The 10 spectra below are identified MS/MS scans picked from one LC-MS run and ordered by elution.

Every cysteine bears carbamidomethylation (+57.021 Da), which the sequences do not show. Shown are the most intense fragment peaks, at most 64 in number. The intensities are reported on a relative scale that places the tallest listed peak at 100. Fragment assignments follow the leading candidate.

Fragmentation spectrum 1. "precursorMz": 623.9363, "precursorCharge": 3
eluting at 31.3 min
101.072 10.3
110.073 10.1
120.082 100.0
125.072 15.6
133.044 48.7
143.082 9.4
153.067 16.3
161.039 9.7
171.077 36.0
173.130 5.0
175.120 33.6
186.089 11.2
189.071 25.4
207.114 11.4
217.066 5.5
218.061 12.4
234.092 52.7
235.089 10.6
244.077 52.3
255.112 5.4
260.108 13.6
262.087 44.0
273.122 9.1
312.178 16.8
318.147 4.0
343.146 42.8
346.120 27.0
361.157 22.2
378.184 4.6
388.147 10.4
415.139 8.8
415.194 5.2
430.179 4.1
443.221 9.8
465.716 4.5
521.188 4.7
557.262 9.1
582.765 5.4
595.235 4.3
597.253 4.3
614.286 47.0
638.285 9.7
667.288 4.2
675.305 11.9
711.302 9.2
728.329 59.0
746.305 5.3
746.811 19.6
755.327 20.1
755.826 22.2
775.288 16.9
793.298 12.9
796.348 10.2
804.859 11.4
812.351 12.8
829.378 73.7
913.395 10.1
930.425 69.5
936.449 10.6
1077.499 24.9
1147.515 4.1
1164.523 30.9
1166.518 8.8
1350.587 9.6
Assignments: {"Q immonium": 101.072, "H immonium": 110.073, "F immonium": 120.082, "a1": 133.044, "y1": 175.120, "int GQ": 186.089, "int CG": 218.061, "a2": 234.092, "b2-H2O": 244.077, "int GQS-H2O": 255.112, "int VC": 260.108, "b2": 262.087, "int GQS": 273.122, "y2": 312.178, "b3-H2O": 343.146, "int CGQ": 346.120, "b3": 361.157, "y7 2+": 415.194, "y3": 443.221, "y8 2+": 465.716, "b4": 521.188, "y4": 557.262, "y10 2+": 582.765, "y5-NH3": 597.253, "y5": 614.286, "y11-NH3 2+": 638.285, "y12 2+": 675.305, "y6-NH3": 711.302, "y6": 728.329, "y13-H2O 2+": 746.305, "y13-NH3 2+": 746.811, "y13 2+": 755.327, "y13 2+ isotope": 755.826, "b7-H2O": 775.288, "b7": 793.298, "y14-NH3 2+": 796.348, "y14 2+": 804.859, "y7-NH3": 812.351, "y7": 829.378, "y8-NH3": 913.395, "y8": 930.425, "y9": 1077.499, "y10-NH3": 1147.515, "y10": 1164.523}
Top hit: CTVCGQSFTTNGNMHR
Estimated confidence: 0.99
Molecular formula: C73H116N26O26S3
Precursor mass error: +8.3 ppm
Species: Homo sapiens

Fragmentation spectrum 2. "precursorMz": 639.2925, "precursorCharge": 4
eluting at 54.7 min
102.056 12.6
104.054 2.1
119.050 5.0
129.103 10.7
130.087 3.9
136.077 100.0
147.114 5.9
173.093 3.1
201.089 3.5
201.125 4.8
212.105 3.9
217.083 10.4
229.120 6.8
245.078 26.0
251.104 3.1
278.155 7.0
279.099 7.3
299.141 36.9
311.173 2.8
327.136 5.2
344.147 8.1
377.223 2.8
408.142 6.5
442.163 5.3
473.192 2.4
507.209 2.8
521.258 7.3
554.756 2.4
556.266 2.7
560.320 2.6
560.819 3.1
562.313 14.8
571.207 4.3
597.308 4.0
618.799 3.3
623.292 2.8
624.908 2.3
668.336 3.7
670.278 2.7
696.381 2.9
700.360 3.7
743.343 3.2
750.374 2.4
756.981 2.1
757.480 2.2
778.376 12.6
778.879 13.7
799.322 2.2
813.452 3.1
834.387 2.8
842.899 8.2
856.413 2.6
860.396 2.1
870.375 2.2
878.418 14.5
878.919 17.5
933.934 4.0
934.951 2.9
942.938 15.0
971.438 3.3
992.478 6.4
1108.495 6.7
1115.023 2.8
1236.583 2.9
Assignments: {"E immonium": 102.056, "M immonium": 104.054, "y1-H2O": 129.103, "y1-NH3": 130.087, "Y immonium": 136.077, "y1": 147.114, "int EA-CO": 173.093, "int EA": 201.089, "int EV-CO": 201.125, "int DE-CO": 217.083, "int EV": 229.120, "int DE": 245.078, "int YD-CO": 251.104, "y2": 278.155, "int YD": 279.099, "a2": 299.141, "b2": 327.136, "int DEV": 344.147, "y3": 377.223, "int YDE": 408.142, "b3": 442.163, "int DEVE": 473.192, "int YDEV": 507.209, "y9 2+": 554.756, "b4": 571.207, "y5": 597.308, "y10 2+": 618.799, "y11 2+": 668.336, "b5": 670.278, "y6": 696.381, "y19 3+": 743.343, "y13 2+": 778.376, "y13 2+ isotope": 778.879, "b6": 799.322, "y14-NH3 2+": 834.387, "y14 2+": 842.899, "y7": 856.413, "y15 2+": 878.418, "y15 2+ isotope": 878.919, "y16-H2O 2+": 933.934, "y16 2+": 942.938, "y8": 971.438, "y17 2+": 992.478, "y9": 1108.495, "y10": 1236.583}
Top hit: YYDEVEAEGYVKHDCVGYVMK
Estimated confidence: 0.99
Molecular formula: C114H164N26O37S2
Precursor mass error: +8.5 ppm
Species: Homo sapiens

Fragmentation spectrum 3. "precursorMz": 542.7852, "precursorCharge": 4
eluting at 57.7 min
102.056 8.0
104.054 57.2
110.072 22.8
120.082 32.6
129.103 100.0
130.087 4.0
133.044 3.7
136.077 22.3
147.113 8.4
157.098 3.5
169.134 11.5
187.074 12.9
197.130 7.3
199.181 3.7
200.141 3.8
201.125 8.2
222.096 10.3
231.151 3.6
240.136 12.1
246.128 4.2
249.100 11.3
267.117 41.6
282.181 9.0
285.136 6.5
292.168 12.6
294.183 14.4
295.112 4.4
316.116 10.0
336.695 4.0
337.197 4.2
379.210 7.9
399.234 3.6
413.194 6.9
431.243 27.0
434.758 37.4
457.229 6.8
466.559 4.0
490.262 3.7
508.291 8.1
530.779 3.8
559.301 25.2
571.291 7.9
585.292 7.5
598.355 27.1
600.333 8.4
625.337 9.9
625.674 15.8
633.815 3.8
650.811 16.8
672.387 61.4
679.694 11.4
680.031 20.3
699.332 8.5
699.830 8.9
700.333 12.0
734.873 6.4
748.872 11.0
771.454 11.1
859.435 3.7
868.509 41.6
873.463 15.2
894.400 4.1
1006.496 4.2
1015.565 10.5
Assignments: {"E immonium": 102.056, "M immonium": 104.054, "H immonium": 110.072, "F immonium": 120.082, "y1-H2O": 129.103, "y1-NH3": 130.087, "C(cam) immonium": 133.044, "Y immonium": 136.077, "y1": 147.113, "int PV-CO": 169.134, "int PV": 197.130, "int KA": 200.141, "a2": 267.117, "int HF": 285.136, "int YK": 292.168, "y2": 294.183, "b2": 295.112, "y5 2+": 336.695, "int IQH": 379.210, "int QHF": 413.194, "y3": 431.243, "y7 2+": 434.758, "b11 3+": 466.559, "y8 2+": 508.291, "y4": 559.301, "y15 3+": 625.337, "y15 3+ isotope": 625.674, "b10 2+": 650.811, "y5": 672.387, "y16 3+": 679.694, "y16 3+ isotope": 680.031, "b11 2+": 699.332, "b11 2+ isotope": 699.830, "b11 2+ 2nd isotope": 700.333, "b12 2+": 748.872, "y6": 771.454, "y7": 868.509, "y14 2+": 873.463}
Top hit: MYKAECLEKFPVIQHFK
Estimated confidence: 0.99
Molecular formula: C101H154N24O25S2
Precursor mass error: +7.3 ppm
Species: Homo sapiens

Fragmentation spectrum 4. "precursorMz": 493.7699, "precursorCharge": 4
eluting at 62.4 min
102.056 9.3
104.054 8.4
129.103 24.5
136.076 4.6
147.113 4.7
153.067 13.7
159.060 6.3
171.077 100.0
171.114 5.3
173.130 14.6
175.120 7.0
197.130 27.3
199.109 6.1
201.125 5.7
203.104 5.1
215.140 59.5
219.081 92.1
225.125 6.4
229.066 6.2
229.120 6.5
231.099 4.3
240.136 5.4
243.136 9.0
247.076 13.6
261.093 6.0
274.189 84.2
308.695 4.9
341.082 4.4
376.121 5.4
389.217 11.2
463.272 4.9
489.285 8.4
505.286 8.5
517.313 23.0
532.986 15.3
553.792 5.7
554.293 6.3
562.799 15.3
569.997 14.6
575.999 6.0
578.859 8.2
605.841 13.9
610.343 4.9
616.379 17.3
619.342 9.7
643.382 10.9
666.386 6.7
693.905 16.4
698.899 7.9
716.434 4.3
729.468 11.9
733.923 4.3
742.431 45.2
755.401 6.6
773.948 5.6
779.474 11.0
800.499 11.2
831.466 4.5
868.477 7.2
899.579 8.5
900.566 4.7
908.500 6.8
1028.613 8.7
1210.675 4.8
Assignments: {"E immonium": 102.056, "M immonium": 104.054, "int VA": 171.114, "y1": 175.120, "int PT": 199.109, "int EV-CO": 201.125, "int TE-CO": 203.104, "int EL-CO": 215.140, "a2": 219.081, "int EL-H2O": 225.125, "b2-H2O": 229.066, "int EV": 229.120, "int TE": 231.099, "int EL": 243.136, "b2": 247.076, "int ME": 261.093, "y2": 274.189, "y5 2+": 308.695, "b3": 376.121, "y3": 389.217, "y4": 517.313, "y14 3+": 532.986, "y15 3+": 575.999, "y10 2+": 578.859, "y5": 616.379, "y11 2+": 643.382, "y12 2+": 693.905, "y6": 729.468, "y13-NH3 2+": 733.923, "y13 2+": 742.431, "y7": 800.499, "y8": 899.579, "y9": 1028.613}
Top hit: DMELPTEKEVALVKDVR
Estimated confidence: 0.99
Molecular formula: C85H146N22O29S
Precursor mass error: +8.0 ppm
Species: Homo sapiens

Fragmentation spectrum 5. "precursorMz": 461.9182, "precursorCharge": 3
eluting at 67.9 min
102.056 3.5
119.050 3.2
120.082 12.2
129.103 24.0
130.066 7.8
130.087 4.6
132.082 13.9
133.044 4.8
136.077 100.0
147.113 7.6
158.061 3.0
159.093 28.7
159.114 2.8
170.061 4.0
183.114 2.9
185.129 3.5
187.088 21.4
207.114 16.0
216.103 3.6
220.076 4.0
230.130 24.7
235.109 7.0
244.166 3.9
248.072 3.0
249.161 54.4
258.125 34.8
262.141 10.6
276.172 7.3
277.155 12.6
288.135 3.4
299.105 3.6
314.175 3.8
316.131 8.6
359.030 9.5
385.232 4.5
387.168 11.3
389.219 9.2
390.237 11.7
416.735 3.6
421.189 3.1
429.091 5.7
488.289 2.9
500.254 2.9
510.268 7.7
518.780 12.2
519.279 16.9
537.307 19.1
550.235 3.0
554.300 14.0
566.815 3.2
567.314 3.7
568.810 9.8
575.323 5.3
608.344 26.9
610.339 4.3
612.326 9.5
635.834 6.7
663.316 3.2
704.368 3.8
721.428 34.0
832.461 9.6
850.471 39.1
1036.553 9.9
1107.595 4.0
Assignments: {"E immonium": 102.056, "F immonium": 120.082, "y1-H2O": 129.103, "y1-NH3": 130.087, "Y immonium": 136.077, "y1": 147.113, "W immonium": 159.093, "int LA": 185.129, "int YA-CO": 207.114, "int AW-CO": 230.130, "int YA": 235.109, "a2": 249.161, "int AW": 258.125, "y2": 262.141, "int FK": 276.172, "b2": 277.155, "int WE-CO": 288.135, "int ELA": 314.175, "int WE": 316.131, "int AWE": 387.168, "y3": 390.237, "y7-H2O 2+": 416.735, "int YAW": 421.189, "int AWEL": 500.254, "y8-NH3 2+": 510.268, "y8 2+": 518.780, "y4": 537.307, "int YAWE": 550.235, "y9 2+": 554.300, "y5": 608.344, "y10 2+": 635.834, "b5": 663.316, "y6": 721.428, "y7-H2O": 832.461, "y7": 850.471, "y8": 1036.553, "y9": 1107.595}
Top hit: LYAWELAFKDK
Estimated confidence: 0.99
Molecular formula: C68H98N14O17
Precursor mass error: +6.7 ppm
Species: Homo sapiens

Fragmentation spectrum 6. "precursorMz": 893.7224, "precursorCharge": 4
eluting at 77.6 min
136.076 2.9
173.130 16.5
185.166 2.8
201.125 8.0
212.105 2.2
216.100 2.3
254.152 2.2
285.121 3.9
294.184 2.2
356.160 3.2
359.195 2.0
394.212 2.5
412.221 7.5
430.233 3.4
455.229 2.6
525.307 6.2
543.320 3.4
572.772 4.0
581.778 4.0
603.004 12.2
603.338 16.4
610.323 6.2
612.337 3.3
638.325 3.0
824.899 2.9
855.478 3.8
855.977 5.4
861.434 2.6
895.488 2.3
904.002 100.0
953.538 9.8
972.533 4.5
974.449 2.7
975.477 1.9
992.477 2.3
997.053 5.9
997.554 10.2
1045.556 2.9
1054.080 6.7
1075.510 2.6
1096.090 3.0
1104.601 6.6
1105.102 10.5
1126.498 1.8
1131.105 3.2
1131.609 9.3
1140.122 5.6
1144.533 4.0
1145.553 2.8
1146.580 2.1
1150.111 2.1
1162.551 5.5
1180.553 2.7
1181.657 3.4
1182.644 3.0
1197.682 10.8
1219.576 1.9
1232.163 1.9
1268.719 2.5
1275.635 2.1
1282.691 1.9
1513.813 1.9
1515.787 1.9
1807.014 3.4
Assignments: {"a2": 173.130, "b2": 201.125, "int TN": 216.100, "int VPP": 294.184, "b4": 359.195, "b5-H2O": 412.221, "b5": 430.233, "b6-H2O": 525.307, "b6": 543.320, "y18 3+": 603.004, "y18 3+ isotope": 603.338, "b7-H2O": 612.337, "y17 2+": 855.478, "y17 2+ isotope": 855.977, "b10": 861.434, "y18-NH3 2+": 895.488, "y18 2+": 904.002, "y19 2+": 953.538, "y9": 972.533, "b11": 992.477, "y20 2+": 997.053, "y20 2+ isotope": 997.554, "y21-NH3 2+": 1045.556, "y21 2+": 1054.080, "b12-H2O": 1075.510, "y22-NH3 2+": 1096.090, "y22 2+": 1104.601, "y22 2+ isotope": 1105.102, "y23-H2O 2+": 1131.105, "y23-NH3 2+": 1131.609, "y23 2+": 1140.122, "b13-H2O": 1162.551, "b13": 1180.553, "y11": 1197.682, "y12": 1268.719, "b14-H2O": 1275.635, "y15": 1513.813, "y18": 1807.014}
Top hit: TVGTALSSSGMTSIATNSVPPVSSAAPKPTSWAAIAR
Estimated confidence: 0.99
Molecular formula: C154H255N43O52S
Precursor mass error: +7.1 ppm
Species: Homo sapiens

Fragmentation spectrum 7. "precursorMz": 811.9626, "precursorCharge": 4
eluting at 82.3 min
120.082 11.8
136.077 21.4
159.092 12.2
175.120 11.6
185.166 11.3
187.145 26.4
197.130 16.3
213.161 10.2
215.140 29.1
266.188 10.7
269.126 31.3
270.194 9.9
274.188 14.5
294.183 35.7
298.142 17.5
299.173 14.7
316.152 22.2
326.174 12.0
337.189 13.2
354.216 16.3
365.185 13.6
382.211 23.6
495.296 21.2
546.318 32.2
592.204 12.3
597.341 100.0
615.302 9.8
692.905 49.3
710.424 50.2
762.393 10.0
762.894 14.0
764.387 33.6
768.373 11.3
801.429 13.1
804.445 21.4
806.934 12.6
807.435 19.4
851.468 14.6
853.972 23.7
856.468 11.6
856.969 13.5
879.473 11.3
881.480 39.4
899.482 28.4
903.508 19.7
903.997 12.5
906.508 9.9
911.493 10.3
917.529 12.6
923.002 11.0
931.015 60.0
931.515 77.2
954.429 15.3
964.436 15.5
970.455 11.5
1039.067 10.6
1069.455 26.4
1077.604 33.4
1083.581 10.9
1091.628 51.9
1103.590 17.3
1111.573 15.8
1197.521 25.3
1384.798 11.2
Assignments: {"y1": 175.120, "int PGN": 269.126, "b2": 270.194, "y2": 274.188, "int VPP": 294.183, "y5 2+": 299.173, "int PEV": 326.174, "int ANVP": 382.211, "int PGLIN": 495.296, "y10 2+": 546.318, "y5": 597.341, "y13 2+": 692.905, "y6": 710.424, "b16 2+": 881.480, "b17 2+": 931.015, "b17 2+ isotope": 931.515, "b20 2+": 1077.604, "y10": 1091.628, "y13": 1384.798}
Top hit: RLPQGKEPGLINLCANVPPVPGNILPPEVR
Estimated confidence: 0.90
Molecular formula: C145H242N42O40S
Precursor mass error: +9.2 ppm
Species: Homo sapiens

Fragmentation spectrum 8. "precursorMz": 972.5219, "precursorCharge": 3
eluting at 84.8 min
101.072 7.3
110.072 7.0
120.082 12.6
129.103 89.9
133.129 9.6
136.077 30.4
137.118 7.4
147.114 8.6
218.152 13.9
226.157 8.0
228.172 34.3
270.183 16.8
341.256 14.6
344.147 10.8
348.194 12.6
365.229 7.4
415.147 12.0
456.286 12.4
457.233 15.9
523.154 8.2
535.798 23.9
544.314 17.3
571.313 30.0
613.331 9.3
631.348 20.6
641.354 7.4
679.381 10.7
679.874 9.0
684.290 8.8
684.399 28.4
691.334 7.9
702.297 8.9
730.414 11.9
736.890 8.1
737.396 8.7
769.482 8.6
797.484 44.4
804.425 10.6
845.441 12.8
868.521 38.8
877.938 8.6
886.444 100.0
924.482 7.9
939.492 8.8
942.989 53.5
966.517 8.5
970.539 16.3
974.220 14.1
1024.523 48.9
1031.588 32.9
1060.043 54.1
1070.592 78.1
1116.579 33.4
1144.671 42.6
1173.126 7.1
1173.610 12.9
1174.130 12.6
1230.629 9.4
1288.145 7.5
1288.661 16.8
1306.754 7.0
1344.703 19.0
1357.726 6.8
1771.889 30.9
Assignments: {"Q immonium": 101.072, "y1-H2O": 129.103, "Y immonium": 136.077, "y1": 147.114, "y2": 218.152, "int PK": 226.157, "b2": 228.172, "b3": 341.256, "int LDD": 344.147, "int LAY": 348.194, "int PSDD": 415.147, "b4": 456.286, "int LDDL": 457.233, "y10 2+": 535.798, "y5": 544.314, "b5": 571.313, "y6-H2O": 613.331, "y6": 631.348, "y13 2+": 679.381, "b6": 684.399, "y7": 730.414, "y14 2+": 736.890, "y14 2+ isotope": 737.396, "b7": 797.484, "y8": 845.441, "b8": 868.521, "y17-NH3 2+": 877.938, "y17 2+": 886.444, "y26 3+": 939.492, "y18 2+": 942.989, "p-H2O 3+": 966.517, "y19 2+": 1024.523, "b9": 1031.588, "y20 2+": 1060.043, "y10": 1070.592, "y21 2+": 1116.579, "b10": 1144.671, "y22 2+": 1173.126, "y23 2+": 1230.629, "y24 2+": 1288.145, "y25 2+": 1344.703, "y17": 1771.889}
Top hit: VKLDDLLAYLPSDDSSLPKDVSPTQAK
Estimated confidence: 0.99
Molecular formula: C129H211N31O45
Precursor mass error: +9.0 ppm
Species: Homo sapiens

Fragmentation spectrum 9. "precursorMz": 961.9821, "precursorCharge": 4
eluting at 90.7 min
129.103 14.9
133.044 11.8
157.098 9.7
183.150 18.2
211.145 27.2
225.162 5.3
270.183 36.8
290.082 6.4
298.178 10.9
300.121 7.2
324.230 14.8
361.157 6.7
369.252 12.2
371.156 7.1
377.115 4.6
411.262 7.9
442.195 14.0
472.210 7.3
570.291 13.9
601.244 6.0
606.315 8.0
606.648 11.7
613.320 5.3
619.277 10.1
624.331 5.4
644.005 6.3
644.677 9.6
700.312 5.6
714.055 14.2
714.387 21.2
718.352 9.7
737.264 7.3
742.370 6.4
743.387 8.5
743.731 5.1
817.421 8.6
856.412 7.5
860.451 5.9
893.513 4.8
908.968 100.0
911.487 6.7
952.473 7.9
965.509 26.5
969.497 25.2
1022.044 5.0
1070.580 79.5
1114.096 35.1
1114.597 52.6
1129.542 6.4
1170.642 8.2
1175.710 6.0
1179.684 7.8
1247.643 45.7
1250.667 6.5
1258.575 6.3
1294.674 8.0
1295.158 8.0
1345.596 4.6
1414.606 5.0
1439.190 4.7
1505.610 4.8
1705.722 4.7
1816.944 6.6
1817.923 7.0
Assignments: {"a2": 129.103, "C(cam) immonium": 133.044, "b2": 157.098, "int PI-CO": 183.150, "int PI": 211.145, "b3": 270.183, "int CE": 290.082, "int LSP": 298.178, "int PSD": 300.121, "int PIL": 324.230, "int SCL": 361.157, "b4": 369.252, "int PSDA": 371.156, "int CES": 377.115, "int LSPI": 411.262, "int PSDAA": 442.195, "y3": 472.210, "int PSDAAK": 570.291, "y16 3+": 606.315, "y16 3+ isotope": 606.648, "b6": 613.320, "y4": 619.277, "y10 2+": 624.331, "y17 3+": 644.005, "y19 3+": 714.055, "y19 3+ isotope": 714.387, "y5": 718.352, "b7": 742.370, "y6": 817.421, "b8": 856.412, "y15 2+": 860.451, "y16 2+": 908.968, "b9-NH3": 952.473, "y17 2+": 965.509, "b9": 969.497, "y18 2+": 1022.044, "y19 2+": 1070.580, "y20 2+": 1114.096, "y20 2+ isotope": 1114.597, "b10": 1129.542, "y21 2+": 1170.642, "y10": 1247.643, "y22 2+": 1250.667, "b11": 1258.575, "b12": 1345.596, "b13": 1505.610, "b15": 1705.722, "y16": 1816.944}
Top hit: GVLVDEENICESCLSPILPSDAAKPFSVVVFHCR
Estimated confidence: 0.99
Molecular formula: C168H266N44O53S3
Precursor mass error: +9.3 ppm
Species: Homo sapiens

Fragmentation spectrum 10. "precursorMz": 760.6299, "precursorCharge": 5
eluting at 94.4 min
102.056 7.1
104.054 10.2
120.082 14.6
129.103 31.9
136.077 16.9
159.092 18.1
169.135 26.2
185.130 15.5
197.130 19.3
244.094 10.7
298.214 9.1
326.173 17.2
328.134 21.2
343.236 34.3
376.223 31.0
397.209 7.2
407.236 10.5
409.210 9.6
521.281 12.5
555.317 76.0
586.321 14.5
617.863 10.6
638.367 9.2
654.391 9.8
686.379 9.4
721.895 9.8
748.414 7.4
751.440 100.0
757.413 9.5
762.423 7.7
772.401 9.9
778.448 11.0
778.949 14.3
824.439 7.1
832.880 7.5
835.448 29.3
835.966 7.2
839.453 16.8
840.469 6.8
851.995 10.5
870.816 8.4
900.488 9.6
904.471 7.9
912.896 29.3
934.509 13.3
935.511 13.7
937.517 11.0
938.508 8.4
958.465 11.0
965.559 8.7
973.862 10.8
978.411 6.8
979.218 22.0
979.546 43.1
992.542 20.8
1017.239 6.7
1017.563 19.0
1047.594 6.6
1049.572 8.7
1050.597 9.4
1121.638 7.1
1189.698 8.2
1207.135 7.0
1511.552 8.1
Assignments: {"E immonium": 102.056, "F immonium": 120.082, "y1-H2O": 129.103, "int PV-CO": 169.135, "int AL": 185.130, "int PV": 197.130, "int NE": 244.094, "int PLD": 326.173, "y3": 343.236, "y7 2+": 376.223, "int APLD": 397.209, "int PVPD": 409.210, "y5": 555.317, "y6": 654.391, "b6": 686.379, "b13 2+": 721.895, "y7": 751.440, "b7": 757.413, "b14 2+": 778.448, "b14 2+ isotope": 778.949, "b15 2+": 835.448, "y16 2+": 851.995, "b24 3+": 870.816, "b8": 904.471, "b17 2+": 935.511, "y18 2+": 965.559, "b27 3+": 979.218, "y9": 979.546, "b18 2+": 992.542, "b9": 1017.563, "y11": 1189.698}
Top hit: KISELDAFLKEPALNEANLSNLKAPLDIPVPDPVK
Estimated confidence: 0.90
Molecular formula: C173H284N42O53
Precursor mass error: +8.2 ppm
Species: Homo sapiens

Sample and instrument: The analysed material came from Homo sapiens. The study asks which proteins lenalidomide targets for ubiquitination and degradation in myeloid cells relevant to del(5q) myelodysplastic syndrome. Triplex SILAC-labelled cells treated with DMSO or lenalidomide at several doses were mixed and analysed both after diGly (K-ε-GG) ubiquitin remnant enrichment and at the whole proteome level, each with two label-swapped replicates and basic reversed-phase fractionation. Experimental condition: extract: whole proteome; method: triplex SILAC (light/medium/heavy), basic reversed-phase fractionation, Q Exactive; silac mix: light DMSO, medium lenalidomide 1 uM, heavy lenalidomide 10 uM; fraction: 22. Enzymatic digestion was performed using trypsin. Fragmented by HCD.